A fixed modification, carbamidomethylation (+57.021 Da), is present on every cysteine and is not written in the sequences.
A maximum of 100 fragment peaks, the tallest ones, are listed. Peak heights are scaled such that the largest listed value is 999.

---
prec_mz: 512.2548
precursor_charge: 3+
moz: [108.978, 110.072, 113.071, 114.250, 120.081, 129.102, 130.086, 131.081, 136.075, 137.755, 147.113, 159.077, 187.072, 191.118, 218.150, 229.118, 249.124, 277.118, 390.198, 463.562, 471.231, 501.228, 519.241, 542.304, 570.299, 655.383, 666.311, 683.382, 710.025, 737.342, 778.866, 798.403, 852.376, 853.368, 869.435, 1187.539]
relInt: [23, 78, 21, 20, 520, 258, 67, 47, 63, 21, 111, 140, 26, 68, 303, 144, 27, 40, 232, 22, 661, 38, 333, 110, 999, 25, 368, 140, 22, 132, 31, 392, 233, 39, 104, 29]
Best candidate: NRAEVLDAFEGDAK
Estimated probability: 99%
Mods: none | Calculated monoisotopic mass: 1533.7423 Da | Matched intensity: 90% | Species: Nitrososphaera viennensis | Observed mass: 1533.743 Da | Order taken from the database: N1-E4, G11-D12
Fragment assignments:
120.081  imm. F
129.102  y1-18
130.086  y1-17
147.113  y1
159.077  internal DA-28
187.072  internal DA
218.150  y2
229.118  internal EV
249.124  internal FE-28
277.118  internal FE
390.198  y4
471.231  b4
501.228  y5-18
519.241  y5
542.304  a5
570.299  b5
655.383  a6
666.311  y6
683.382  b6
737.342  y7
798.403  b7
852.376  y8

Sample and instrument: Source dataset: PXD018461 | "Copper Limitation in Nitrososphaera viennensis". The biological material was derived from Nitrososphaera viennensis EN76. Sample conditions: strain: EN76; material: cells; treatment: copper limitation (TETA chelator); time: 13 days; extract: TRIzol protein extract. The enzyme used for digestion was trypsin. Spectrometer: Q Exactive Plus. Fragment m/z values are singly charged equivalents where a charge could be assigned, and as recorded otherwise.